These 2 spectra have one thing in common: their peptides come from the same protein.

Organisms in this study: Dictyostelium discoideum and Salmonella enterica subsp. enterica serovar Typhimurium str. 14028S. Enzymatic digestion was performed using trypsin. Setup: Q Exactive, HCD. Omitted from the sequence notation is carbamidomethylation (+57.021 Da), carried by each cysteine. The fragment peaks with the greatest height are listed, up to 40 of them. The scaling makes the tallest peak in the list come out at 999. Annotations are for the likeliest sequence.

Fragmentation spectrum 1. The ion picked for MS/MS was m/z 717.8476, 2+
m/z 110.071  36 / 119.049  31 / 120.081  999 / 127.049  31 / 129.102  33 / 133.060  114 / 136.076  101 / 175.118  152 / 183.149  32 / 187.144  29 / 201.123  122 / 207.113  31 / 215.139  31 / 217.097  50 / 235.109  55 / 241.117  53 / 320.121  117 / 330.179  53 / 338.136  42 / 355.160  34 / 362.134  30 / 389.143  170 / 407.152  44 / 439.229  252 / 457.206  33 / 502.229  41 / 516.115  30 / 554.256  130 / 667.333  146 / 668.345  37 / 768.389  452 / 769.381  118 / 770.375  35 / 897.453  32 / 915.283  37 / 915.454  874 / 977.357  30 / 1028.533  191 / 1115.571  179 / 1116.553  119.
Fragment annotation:
ion	m/z
y1 +R	175.118
y3 +TY	439.229
y4 +N(deam)	554.256
y5 +L	667.333
y6 +T	768.389
y7 +F	915.454
y8 +L	1028.533
y9 +S	1115.571
b3 +GDF	320.121
b4 +S	407.152
y7-H2O	897.453
b4-H2O	389.143
b5-H2O	502.229
int(TL-CO)	187.144
int(SL)	201.123
int(FS-CO)	207.113
int(TL)	215.139
int(FS-H2O)	217.097
int(FS)	235.109
F immonium	120.081
Y immonium	136.076
Proposed peptide: GDFSLFTLN(deam)TYR (99%)

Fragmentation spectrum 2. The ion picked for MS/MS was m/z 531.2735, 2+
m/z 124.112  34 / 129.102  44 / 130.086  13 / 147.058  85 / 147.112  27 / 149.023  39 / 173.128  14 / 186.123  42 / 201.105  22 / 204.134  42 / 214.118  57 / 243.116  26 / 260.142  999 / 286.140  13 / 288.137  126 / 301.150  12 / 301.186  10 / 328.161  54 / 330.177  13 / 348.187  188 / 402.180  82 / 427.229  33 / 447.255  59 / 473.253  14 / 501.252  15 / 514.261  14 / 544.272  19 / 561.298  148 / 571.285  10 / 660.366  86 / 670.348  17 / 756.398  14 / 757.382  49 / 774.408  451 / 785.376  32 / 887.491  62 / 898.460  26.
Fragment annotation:
ion	m/z
y1 +K	147.112
y2 +G	204.134
y4 +SG	348.187
y5 +V	447.255
y6 +N	561.298
y7 +V	660.366
y8 +N	774.408
y9 +I	887.491
b2 +(carb)-MI	288.137
b3 +N	402.180
b4 +V	501.252
y1-H2O	129.102
y1-NH3	130.086
y2-H2O	186.123
y4-H2O	330.177
y6-NH3	544.272
y8-H2O	756.398
y8-NH3	757.382
a1	147.058
a2	260.142
a4	473.253
int(NV)	214.118
int(NVS)	301.150
int(NVN)	328.161
int(NVNV)	427.229
Proposed peptide: (carb)-MINVNVSGGK (85%); something unlisted (15%)

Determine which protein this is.
Farnesyl diphosphate synthase (fps, Q9NH03, Dictyostelium discoideum).

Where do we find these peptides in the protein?
MINVNVSGGK (72-81), GDFSLFTLNTYR (213-224).

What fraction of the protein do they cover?
Together they cover 22 out of 382 residues (6%).